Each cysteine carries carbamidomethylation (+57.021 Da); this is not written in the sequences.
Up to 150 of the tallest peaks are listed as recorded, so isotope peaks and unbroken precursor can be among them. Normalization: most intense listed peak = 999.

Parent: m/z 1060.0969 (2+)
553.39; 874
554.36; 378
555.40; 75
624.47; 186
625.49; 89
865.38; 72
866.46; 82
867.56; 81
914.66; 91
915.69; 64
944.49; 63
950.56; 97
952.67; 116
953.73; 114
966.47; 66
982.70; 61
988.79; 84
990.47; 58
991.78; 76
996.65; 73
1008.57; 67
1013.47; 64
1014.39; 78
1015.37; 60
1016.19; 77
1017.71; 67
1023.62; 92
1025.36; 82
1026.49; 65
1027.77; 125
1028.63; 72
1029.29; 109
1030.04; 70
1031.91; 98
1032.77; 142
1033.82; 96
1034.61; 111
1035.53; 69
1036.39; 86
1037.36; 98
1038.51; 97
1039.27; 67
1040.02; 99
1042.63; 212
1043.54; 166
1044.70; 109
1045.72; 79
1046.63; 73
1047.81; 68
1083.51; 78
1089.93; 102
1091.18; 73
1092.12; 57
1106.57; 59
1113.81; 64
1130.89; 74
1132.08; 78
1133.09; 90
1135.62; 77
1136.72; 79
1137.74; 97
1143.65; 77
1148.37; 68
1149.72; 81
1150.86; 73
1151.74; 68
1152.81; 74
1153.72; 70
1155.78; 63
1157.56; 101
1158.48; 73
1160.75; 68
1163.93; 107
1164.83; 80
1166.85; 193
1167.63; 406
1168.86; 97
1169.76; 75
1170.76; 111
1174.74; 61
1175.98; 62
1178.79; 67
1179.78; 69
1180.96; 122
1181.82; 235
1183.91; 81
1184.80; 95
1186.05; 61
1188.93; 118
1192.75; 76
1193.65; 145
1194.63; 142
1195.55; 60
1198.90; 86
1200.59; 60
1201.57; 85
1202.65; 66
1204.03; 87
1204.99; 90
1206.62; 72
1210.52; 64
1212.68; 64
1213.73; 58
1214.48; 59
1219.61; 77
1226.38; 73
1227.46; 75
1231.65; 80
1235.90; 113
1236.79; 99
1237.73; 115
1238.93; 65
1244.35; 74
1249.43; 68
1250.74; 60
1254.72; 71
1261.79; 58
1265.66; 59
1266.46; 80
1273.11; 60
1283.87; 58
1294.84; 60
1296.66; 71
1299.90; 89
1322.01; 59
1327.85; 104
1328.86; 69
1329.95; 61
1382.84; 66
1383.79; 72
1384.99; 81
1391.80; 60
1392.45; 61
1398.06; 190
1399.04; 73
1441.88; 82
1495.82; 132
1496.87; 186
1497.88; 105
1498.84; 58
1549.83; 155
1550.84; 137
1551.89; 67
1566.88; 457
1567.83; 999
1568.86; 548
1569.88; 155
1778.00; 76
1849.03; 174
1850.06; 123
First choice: DNVLANASVVALSQLAPLAPR (good, 90%)
Elemental formula: C93H159N27O29
Calculated monoisotopic mass: 2118.1797 Da
Intensity explained: 23%
Bonds covered: 7 of 20
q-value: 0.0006
Measured neutral mass: 2118.179 Da
Assignments:
553.39  y5+
554.36  y5+ M+1
624.47  y6+
625.49  y6+ M+1
866.46  b9-H2O+
952.67  y9+
966.47  b10-NH3+
1136.72  y11+
1149.72  b12-H2O+
1150.86  b12-H2O+ M+1
1167.63  b12+
1235.90  y12+
1236.79  y12+ M+1
1237.73  b13-NH3+
1238.93  b13-NH3+ M+1
1254.72  b13+
1382.84  b14+
1495.82  b15+
1549.83  b16-NH3+
1550.84  b16-NH3+ M+1
1566.88  b16+

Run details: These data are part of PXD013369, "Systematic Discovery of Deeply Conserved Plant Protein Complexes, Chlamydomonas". The sample was obtained from Chlamydomonas reinhardtii. The sample: run type: fraction series; material: whole cells; fraction: 50. The peptides result from digestion with trypsin. The method of fragmentation was CID. Low-resolution MS/MS; allow 0.5 m/z on fragment masses.